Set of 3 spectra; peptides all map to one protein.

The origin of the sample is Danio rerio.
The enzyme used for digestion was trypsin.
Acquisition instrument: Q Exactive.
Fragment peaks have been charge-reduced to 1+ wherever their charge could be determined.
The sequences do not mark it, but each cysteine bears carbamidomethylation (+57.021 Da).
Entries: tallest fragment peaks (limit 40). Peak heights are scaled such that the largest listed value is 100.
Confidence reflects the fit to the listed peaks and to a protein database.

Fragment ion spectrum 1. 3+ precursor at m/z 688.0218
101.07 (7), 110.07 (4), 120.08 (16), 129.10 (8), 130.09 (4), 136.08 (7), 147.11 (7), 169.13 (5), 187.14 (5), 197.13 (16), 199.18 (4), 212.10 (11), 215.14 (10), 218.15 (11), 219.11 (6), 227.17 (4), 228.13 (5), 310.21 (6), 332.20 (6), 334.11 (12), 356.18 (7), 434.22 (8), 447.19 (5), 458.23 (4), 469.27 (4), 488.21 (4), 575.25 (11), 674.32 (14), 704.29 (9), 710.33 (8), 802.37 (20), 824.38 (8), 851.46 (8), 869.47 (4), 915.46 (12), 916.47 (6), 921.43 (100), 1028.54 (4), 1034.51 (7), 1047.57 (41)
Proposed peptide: DAM[Oxidation]LQVQLLIPNFETDAK
Confidence: 99%
Peak labels: 101.07 = imm. Q | 120.08 = imm. F | 129.10 = y1-H2O | 130.09 = y1-NH3 | 147.11 = y1 | 199.18 = internal LL-CO | 212.10 = internal PN | 218.15 = y2 | 227.17 = internal LL | 228.13 = internal QV | 334.11 = b3 | 434.22 = y4 | 447.19 = b4 | 488.21 = internal PNFE | 575.25 = b5 | 674.32 = b6 | 704.29 = internal PNFETD | 710.33 = y6 | 802.37 = b7 | 824.38 = y7 | 851.46 = b8-CH4SO | 915.46 = b8 | 921.43 = y8 | 1028.54 = b9 | 1034.51 = y9

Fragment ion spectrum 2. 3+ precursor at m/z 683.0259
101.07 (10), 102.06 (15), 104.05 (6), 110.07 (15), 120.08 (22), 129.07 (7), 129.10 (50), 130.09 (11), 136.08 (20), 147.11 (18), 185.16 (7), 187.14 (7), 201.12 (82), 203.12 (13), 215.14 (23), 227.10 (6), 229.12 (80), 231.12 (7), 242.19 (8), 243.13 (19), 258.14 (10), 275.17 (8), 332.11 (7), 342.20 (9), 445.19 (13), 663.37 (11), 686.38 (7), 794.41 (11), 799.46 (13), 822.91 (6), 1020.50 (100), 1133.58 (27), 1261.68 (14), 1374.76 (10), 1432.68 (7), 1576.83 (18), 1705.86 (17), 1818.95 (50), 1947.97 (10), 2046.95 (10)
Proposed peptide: VELESDIKLPEMTSSIQK
Confidence: 99%
Peak labels: 101.07 = imm. Q | 102.06 = imm. E | 104.05 = imm. M | 129.10 = y1-H2O | 130.09 = y1-NH3 | 147.11 = y1 | 201.12 = a2 | 215.14 = internal EL-CO | 227.10 = internal PE | 229.12 = b2 | 242.19 = internal IK | 243.13 = internal EL | 258.14 = y2-NH3 | 275.17 = y2 | 332.11 = internal ESD | 342.20 = b3 | 445.19 = internal LESD | 663.37 = y6 | 794.41 = y7 | 1020.50 = y9 | 1133.58 = y10 | 1261.68 = y11 | 1374.76 = y12 | 1576.83 = y14 | 1705.86 = y15 | 1818.95 = y16 | 1947.97 = y17

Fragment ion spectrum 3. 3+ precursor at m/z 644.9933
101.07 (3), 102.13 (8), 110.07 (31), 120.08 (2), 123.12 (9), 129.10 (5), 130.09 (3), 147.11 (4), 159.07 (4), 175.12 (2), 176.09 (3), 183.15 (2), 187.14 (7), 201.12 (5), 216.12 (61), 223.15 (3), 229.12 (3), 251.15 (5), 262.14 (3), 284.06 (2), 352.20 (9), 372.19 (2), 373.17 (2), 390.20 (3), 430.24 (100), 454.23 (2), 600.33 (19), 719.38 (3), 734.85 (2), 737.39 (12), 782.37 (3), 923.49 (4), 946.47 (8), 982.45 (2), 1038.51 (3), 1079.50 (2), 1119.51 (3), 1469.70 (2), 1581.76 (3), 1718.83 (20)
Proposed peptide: TLHLDDSIDSVHPIQDK
Confidence: 99%
Peak labels: 101.07 = imm. Q | 110.07 = imm. H | 129.10 = y1-H2O | 130.09 = y1-NH3 | 147.11 = y1 | 187.14 = a2 | 262.14 = y2 | 352.20 = b3 | 372.19 = y3-H2O | 373.17 = y3-NH3 | 390.20 = y3 | 454.23 = internal PIQD | 600.33 = y5 | 719.38 = y6-H2O | 734.85 = y13^2+ | 737.39 = y6 | 782.37 = b7 | 923.49 = y8 | 1038.51 = y9 | 1079.50 = b10-H2O | 1581.76 = y14 | 1718.83 = y15

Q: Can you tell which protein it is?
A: Apolipoprotein Bb, tandem duplicate 1 isoform X1 (apobb.1, A0A8M2B7H0).